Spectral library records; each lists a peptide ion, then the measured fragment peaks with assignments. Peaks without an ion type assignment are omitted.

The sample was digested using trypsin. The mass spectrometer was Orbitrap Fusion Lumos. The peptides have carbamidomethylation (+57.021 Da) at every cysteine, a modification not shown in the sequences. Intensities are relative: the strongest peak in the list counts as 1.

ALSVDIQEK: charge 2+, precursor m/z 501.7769
• '101.070','0.064' Imm-Q
• '129.102','0.193' y1-H2O
• '130.086','0.083' y1-NH3
• '147.113','0.174' y1
• '157.134','0.795' a2
• '159.113','0.101' internal SV-CO
• '169.097','0.039' internal SV-H2O
• '173.129','0.042' internal LS-CO
• '185.129','0.330' b2
• '187.108','0.046' internal SV
• '201.124','0.106' internal LS
• '229.119','0.055' internal DI
• '240.099','0.064' internal QE-H2O
• '242.150','0.070' internal IQ
• '244.166','0.070' a3
• '254.151','0.080' b3-H2O
• '258.109','0.052' internal QE
• '258.145','0.078' y2-H2O
• '276.155','0.074' y2
• '302.135','0.153' internal SVD
• '357.177','0.045' internal DIQ
• '386.204','0.089' y3-H2O
• '387.190','0.098' y3-NH3
• '404.215','0.120' y3
• '415.222','0.048' internal LSVD
• '517.298','0.162' y4
• '632.328','0.424' y5
• '731.396','0.187' y6
• '801.395','0.040' y7-NH3
• '818.426','1.000' y7
Assignment confidence: 99%

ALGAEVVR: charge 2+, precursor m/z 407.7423
• '101.071','0.013' internal GA-CO
• '102.055','0.015' Imm-E
• '129.066','0.024' internal GA
• '157.134','0.363' a2
• '158.092','0.016' y1-NH3
• '171.113','0.025' internal LG
• '175.119','0.108' y1
• '185.129','0.075' b2
• '242.149','0.035' b3
• '257.161','0.039' y2-NH3
• '258.108','0.085' internal GAE
• '274.188','0.024' y2
• '356.232','0.014' y3-NH3
• '357.178','0.052' internal GAEV
• '373.257','0.075' y3
• '502.299','0.090' y4
• '573.334','0.091' y5
• '613.331','0.029' y6-NH3
• '630.357','1.000' y6
• '743.439','0.027' y7
Assignment confidence: 99%

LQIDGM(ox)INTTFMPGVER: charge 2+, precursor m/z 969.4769
• '155.081','0.053' internal PG
• '175.119','0.237' y1
• '200.140','0.064' internal IN-CO
• '214.155','0.054' a2
• '225.124','0.158' b2-NH3
• '228.134','0.051' internal IN
• '242.151','0.426' b2
• '254.152','0.052' internal PGV
• '286.143','0.091' internal IDG
• '304.165','0.045' y2
• '320.093','0.123' internal DGM(ox)
• '383.193','0.041' internal PGVE
• '386.206','0.037' y3-NH3
• '433.178','0.105' internal IDGM(ox)
• '460.252','0.036' y4
• '540.280','0.200' y5-NH3
• '557.307','1.000' y5
• '610.320','0.064' b6-CH4SO
• '671.317','0.078' y6-NH3
• '674.312','0.046' b6
• '688.347','0.323' y6
• '835.418','0.300' y7
• '936.466','0.325' y8
• '1037.510','0.341' y9
• '1134.526','0.162' y10-NH3
• '1151.561','0.892' y10
• '1247.608','0.098' y11-NH3
• '1264.643','0.441' y11
• '1404.705','0.384' y13-CH4SO
• '1468.686','0.053' y13
• '1519.728','0.517' y14-CH4SO
• '1583.731','0.080' y14
• '1632.814','0.279' y15-CH4SO
• '1696.807','0.056' y15
Assignment confidence: 99%

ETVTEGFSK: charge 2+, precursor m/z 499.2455
• '102.055','0.079' a1
• '120.080','0.080' Imm-F
• '129.102','0.500' y1-H2O
• '130.086','0.103' y1-NH3
• '147.112','0.200' y1
• '173.128','0.167' internal TV-CO
• '201.123','0.097' internal TV
• '203.102','0.118' a2
• '213.087','0.249' b2-H2O
• '216.134','0.067' y2-H2O
• '231.097','0.168' b2
• '234.144','0.295' y2
• '288.119','0.087' internal TEG
• '381.213','0.086' y3
• '413.204','0.081' b4-H2O
• '435.188','0.053' internal TEGF
• '438.234','0.454' y4
• '549.264','0.120' y5-H2O
• '567.277','0.405' y5
• '668.325','1.000' y6
• '767.393','0.381' y7
Assignment confidence: 99%